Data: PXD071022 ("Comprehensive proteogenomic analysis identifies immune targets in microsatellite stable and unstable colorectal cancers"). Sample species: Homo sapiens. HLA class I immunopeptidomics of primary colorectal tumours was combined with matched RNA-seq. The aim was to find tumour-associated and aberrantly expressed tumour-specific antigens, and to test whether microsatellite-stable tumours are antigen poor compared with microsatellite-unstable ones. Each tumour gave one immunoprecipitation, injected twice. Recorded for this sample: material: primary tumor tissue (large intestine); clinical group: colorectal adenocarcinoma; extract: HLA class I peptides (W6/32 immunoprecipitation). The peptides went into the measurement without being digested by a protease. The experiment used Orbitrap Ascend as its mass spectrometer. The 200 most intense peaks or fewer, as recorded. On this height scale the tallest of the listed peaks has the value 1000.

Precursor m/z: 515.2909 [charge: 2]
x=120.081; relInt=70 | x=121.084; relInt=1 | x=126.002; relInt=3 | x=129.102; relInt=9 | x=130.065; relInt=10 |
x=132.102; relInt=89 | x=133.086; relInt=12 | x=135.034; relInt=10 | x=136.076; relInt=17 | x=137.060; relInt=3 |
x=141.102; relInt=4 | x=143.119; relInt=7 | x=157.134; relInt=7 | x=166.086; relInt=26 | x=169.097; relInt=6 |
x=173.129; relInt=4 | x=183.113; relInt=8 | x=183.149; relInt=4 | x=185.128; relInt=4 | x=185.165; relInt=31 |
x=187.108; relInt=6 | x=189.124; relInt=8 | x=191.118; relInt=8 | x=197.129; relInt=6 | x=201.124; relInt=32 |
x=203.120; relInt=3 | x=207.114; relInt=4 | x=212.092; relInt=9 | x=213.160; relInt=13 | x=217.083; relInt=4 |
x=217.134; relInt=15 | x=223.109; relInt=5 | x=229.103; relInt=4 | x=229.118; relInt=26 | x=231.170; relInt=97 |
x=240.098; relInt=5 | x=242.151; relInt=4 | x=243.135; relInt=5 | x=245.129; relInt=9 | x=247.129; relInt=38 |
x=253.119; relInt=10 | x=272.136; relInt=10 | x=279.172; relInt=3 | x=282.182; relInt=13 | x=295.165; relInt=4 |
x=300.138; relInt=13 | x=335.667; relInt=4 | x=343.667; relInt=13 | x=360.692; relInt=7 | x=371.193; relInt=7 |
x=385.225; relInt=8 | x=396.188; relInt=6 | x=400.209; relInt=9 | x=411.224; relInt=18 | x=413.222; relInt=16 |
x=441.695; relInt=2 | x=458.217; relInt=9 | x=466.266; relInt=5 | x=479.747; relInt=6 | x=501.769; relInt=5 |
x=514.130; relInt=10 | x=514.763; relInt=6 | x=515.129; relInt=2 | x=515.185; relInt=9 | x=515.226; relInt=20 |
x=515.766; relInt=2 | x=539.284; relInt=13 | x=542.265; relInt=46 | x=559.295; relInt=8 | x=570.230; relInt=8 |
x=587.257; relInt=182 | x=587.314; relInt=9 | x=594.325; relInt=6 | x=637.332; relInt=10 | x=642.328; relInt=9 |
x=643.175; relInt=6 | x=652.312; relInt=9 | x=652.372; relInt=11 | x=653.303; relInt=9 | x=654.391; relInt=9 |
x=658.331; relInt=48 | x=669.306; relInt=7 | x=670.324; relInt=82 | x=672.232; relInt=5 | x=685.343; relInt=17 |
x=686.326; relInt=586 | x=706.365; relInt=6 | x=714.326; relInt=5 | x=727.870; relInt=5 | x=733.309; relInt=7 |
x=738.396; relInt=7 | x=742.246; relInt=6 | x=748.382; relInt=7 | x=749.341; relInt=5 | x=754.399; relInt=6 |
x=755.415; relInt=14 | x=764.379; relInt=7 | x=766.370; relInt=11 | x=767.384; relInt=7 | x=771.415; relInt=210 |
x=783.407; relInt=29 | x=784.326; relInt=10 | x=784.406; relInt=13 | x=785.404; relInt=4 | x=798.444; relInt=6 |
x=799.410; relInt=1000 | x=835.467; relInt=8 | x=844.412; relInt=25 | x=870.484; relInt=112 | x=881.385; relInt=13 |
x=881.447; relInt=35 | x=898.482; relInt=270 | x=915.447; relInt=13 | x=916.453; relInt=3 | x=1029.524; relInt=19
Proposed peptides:
  RDWEVLVL (0.95)
Chemical formula: C48H76N12O13 | Theoretical neutral mass: 1028.5655 Da | Mass error: +1.7 ppm | Matched intensity: 73% | Bond coverage: 6 of 7 | Source protein: G1/S-specific cyclin-D3 (CCND3, P30281) | Location: 138-145 | Species: Homo sapiens | Residues whose order the peaks leave open: R1-D2
Fragment annotation: 799.41 -> b6; 686.33 -> b5; 898.48 -> b7; 771.42 -> a6; 587.26 -> b4; 870.48 -> a7; 231.17 -> y2; 132.10 -> y1; 658.33 -> a5; 881.45 -> b7-NH3; 201.12 -> EV-CO internal; 229.12 -> EV internal; 343.67 -> b5²⁺; 213.16 -> y2-H2O; 272.14 -> b2; 458.22 -> b3; 400.21 -> b6²⁺; 570.23 -> b4-NH3; 669.31 -> b5-NH3
Likely also present: MPALEQLDL/2 at m/z 515.27, with 247.13 -> y2; 300.14 -> b3; 413.22 -> b4; 542.27 -> b5; 670.32 -> b6; 783.41 -> b7